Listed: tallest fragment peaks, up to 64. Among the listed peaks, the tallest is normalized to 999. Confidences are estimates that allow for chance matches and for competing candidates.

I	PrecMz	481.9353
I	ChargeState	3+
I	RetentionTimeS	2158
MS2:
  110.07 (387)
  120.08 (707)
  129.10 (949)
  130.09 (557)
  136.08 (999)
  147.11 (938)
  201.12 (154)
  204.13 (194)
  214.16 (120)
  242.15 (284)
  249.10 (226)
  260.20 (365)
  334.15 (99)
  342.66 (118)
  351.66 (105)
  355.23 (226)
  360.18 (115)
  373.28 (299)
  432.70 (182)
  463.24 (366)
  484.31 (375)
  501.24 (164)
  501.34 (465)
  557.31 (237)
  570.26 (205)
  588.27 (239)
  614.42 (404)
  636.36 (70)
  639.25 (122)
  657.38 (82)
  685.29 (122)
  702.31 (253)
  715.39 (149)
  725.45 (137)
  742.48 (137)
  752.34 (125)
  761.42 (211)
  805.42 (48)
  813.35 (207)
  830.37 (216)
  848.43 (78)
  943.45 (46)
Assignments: 147.11: y1 +K; 260.20: y2 +L; 373.28: y3 +L; 501.34: y4 +Q; 614.42: y5 +I; 742.48: y6 +Q; 501.24: b4; 588.27: b5 +S; 702.31: b6 +N; 351.66: b6++; 830.37: b7 +Q; 129.10: y1-H2O; 130.09: y1-NH3; 484.31: y4-NH3; 725.45: y6-NH3; 570.26: b5-H2O; 685.29: b6-NH3; 342.66: b6-H2O++; 813.35: b7-NH3; 214.16: internal QI-CO; 242.15: internal QI; 355.23: internal IQL
Ranked matches: {"QRESSNQIQLLK": "99%"}
PTMs: none; Chemical formula: C60H106N20O21; Mass error: -0.0 ppm; Bond coverage: 8 of 11; From protein: Kinesin-like protein KIF22 (Kif22, Q3V300); Location: 537-548; Order not fixed by the main ion series: Q1-S4

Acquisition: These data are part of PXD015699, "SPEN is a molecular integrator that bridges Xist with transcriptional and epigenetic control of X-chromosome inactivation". Sample species: Mus musculus. Sample details: material: nuclear extract; extract: GFP-trap immunoprecipitate. Protease for the digest: trypsin. MS2 spectra: HCD, acquired on Q Exactive HF-X.